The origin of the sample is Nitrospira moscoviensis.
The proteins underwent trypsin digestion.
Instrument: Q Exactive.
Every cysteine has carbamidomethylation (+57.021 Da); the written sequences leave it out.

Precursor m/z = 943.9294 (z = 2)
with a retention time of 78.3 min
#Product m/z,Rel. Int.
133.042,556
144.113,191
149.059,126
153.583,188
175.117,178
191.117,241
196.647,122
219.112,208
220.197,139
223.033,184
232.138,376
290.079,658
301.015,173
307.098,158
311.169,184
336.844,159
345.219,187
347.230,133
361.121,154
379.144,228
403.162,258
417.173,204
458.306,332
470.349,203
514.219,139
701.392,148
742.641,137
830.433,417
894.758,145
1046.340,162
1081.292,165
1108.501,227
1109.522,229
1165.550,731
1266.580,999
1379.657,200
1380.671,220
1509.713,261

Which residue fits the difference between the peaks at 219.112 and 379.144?
The observed gap, 160.032, agrees with the residue mass of cysteine (C) with carbamidomethylation, 160.031.

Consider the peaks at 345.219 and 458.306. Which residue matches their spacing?
The interval measures 113.087 and matches leucine or isoleucine (L/I), residue mass 113.084.

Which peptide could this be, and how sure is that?
1. AFCELTGYDEQDLIGR [very high]

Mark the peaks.
1266.580 -> y11, 1165.550 -> y10, 290.079 -> int CE, 133.042 -> immonium C(cam), 830.433 -> y7, 232.138 -> y2, 458.306 -> y4, 403.162 -> int CEL, 191.117 -> a2, 379.144 -> b3, 1108.501 -> y9, 1380.671 -> y12 13C, 219.112 -> b2, 1379.657 -> y12, 345.219 -> y3, 175.117 -> y1, 701.392 -> y6

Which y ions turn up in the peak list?
y1, y2, y3, y4, y6, y7, y9, y10, y11 and y12.

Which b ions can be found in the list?
b2 and b3.